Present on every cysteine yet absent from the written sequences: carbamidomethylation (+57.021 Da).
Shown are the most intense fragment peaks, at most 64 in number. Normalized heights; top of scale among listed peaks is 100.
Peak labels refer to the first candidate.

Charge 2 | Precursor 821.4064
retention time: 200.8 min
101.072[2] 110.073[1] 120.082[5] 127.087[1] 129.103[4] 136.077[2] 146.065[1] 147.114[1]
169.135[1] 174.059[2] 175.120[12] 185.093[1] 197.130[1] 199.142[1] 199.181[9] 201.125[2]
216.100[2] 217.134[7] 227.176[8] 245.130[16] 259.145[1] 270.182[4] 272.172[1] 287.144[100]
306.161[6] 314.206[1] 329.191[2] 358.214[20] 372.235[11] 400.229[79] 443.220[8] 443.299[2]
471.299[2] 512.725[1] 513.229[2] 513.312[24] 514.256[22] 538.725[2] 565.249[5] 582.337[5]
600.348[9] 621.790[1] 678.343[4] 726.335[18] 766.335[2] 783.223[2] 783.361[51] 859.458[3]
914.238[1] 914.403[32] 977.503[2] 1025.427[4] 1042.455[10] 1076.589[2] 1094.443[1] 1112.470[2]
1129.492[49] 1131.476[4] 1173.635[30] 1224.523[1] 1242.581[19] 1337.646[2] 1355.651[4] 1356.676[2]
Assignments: y1 = 175.120 | y2 = 306.161 | y3 = 443.220 | y4 = 514.256 | y6 = 726.335 | y7 = 783.361 | y8 = 914.403 | y9 = 1042.455 | y10 = 1129.492 | y10^2 = 565.249 | y11 = 1242.581 | y11^2 = 621.790 | y12 = 1355.651 | y12^2 = 678.343 | b1 = 174.059 | b2 = 287.144 | b3 = 400.229 | b4 = 513.312 | b5 = 600.348 | b7 = 859.458 | y7-NH3 = 766.335 | y9-NH3 = 1025.427 | y9-H2O^2 = 512.725 | y10-NH3 = 1112.470 | y12-H2O = 1337.646 | b5-H2O = 582.337 | a1 = 146.065 | a2 = 259.145 | a3 = 372.235 | internal-LL-CO = 199.181 | internal-LS = 201.125 | internal-SQ = 216.100 | internal-LL = 227.176 | internal-LLS = 314.206 | imm Q = 101.072 | imm H = 110.073 | y9-H2O^2 iso1 = 513.229
Best match: [Acetyl]-MLLLSQMGPDAHMR (99%)
Modified residues: acetylation on the N-terminus; Chemical formula: C69H116N20O20S3; Share of listed intensity explained: 81%; Bond coverage: 12 of 13; Protein match: Rap guanine nucleotide exchange factor 4 (RAPGEF4, Q8WZA2); Location: 316-329; Organism: Homo sapiens; Observed mass: 1640.798 Da; Order not fixed by the main ion series: P9-D10

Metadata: Sample: Homo sapiens. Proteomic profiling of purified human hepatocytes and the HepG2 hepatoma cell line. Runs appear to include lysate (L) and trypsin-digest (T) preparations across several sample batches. MS/MS fragmentation: HCD.